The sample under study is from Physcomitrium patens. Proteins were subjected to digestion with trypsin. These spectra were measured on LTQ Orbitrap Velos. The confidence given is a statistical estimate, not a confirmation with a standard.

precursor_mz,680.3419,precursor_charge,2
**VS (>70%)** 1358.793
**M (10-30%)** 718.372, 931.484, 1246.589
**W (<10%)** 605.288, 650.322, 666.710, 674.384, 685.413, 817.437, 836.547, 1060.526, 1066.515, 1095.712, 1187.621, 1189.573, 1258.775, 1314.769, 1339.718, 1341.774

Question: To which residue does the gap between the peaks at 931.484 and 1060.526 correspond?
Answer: Observed difference: 129.042. Matching residue: glutamate (E). Residue mass: 129.043.

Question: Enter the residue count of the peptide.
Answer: Its length is 12 residues.

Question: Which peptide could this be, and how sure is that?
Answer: IGEENVLEDSVR
Confidence in the match: firm

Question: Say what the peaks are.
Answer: 605.29 (y5), 718.37 (y6), 817.44 (y7), 931.48 (y8), 1060.53 (y9), 1189.57 (y10), 1246.59 (y11)

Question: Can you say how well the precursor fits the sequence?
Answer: Against the calculated m/z of 680.3412, the error is +1.1 ppm.